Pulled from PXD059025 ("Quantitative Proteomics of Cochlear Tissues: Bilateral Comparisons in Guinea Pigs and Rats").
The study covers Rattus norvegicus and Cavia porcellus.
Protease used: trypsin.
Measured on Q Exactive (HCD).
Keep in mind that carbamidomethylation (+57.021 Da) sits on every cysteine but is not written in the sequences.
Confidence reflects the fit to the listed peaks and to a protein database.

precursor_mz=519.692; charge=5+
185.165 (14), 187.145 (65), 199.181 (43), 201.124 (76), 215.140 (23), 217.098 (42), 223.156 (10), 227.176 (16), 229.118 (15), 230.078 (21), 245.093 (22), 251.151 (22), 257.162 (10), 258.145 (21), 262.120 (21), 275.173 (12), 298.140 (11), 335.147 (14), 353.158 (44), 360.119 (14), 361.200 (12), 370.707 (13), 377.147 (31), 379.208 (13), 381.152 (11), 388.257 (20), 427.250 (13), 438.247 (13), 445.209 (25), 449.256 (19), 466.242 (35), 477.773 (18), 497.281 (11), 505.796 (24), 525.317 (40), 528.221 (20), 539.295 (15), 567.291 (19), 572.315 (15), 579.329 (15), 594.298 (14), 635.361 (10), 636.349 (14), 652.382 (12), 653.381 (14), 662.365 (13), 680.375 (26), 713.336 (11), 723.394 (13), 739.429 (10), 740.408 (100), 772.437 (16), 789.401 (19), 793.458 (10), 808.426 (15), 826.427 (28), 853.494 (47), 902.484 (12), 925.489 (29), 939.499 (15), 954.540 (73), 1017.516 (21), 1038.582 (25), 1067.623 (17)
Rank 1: FNDLGEGHFKGLVLITLSQHLQK
Match probability: 90%
Calculated mass: 2593.4017 Da; Bonds covered: 10 of 22; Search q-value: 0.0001; Source protein: Albumin (ALB, Q6WDN9); Position in protein: 35-57; Order not fixed by the main ion series: F1-N2, L4-L14, Q22-K23
Assigned peaks:
275.173: y2+
388.257: y3+
525.317: y4+
653.381: y5+
740.408: y6+
370.707: y6++
853.494: y7+
427.250: y7++
954.540: y8+
477.773: y8++
1067.623: y9+
262.120: b2+
377.147: b3+
257.162: y2-H2O+
258.145: y2-NH3+
636.349: y5-NH3+
245.093: b2-NH3+
360.119: b3-NH3+
335.147: int SQH-H2O
353.158: int SQH
379.208: int QHL
381.152: int GEGH
466.242: int LSQH